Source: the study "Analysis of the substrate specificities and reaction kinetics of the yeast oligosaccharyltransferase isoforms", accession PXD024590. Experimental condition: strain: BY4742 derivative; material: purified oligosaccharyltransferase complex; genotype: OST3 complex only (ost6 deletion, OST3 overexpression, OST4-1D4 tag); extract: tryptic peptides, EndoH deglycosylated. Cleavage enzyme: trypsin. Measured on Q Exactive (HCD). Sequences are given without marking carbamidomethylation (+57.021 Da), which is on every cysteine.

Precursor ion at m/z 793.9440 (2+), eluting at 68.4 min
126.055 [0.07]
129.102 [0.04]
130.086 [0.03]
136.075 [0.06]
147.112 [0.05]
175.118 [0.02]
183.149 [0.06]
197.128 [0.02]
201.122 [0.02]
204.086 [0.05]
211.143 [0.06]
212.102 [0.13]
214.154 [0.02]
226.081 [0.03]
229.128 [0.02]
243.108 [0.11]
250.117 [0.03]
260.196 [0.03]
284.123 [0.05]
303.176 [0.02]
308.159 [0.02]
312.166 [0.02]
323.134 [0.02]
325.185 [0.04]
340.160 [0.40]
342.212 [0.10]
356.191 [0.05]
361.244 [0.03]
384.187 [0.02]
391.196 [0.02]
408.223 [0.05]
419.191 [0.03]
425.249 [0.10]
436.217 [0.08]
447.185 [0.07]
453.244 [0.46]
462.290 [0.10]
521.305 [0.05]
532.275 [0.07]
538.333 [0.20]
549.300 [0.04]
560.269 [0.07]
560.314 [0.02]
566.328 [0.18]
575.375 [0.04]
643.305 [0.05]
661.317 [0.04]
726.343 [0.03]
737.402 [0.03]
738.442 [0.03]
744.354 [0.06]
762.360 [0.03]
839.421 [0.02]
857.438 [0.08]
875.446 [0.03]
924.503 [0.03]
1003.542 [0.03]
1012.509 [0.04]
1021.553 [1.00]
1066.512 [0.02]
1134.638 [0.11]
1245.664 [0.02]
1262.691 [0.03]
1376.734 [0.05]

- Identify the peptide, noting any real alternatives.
  LPNQIPGEYITTIK
Est. probability: 0.99

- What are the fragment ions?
  129.102,y1-H2O
130.086,y1-NH3
136.075,imm. Y
147.112,y1
183.149,a2
211.143,b2
212.102,int. PN
243.108,int. NQ
260.196,y2
284.123,int. PGE
308.159,b3-NH3
325.185,b3
340.160,int. PNQ
356.191,int. NQI
361.244,y3
425.249,a4
436.217,b4-NH3
447.185,int. PGEY
453.244,b4
462.290,y4
538.333,a5
549.300,b5-NH3
560.269,int. PGEYI
566.328,b5
575.375,y5
661.317,int. PGEYIT
737.402,y13^2
738.442,y6
924.503,y8
1003.542,y9-H2O
1012.509,b9
1021.553,y9
1134.638,y10
1245.664,y11-NH3
1262.691,y11
1376.734,y12

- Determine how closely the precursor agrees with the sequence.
  Referenced to the computed m/z of 793.9431, the error is +1.2 ppm.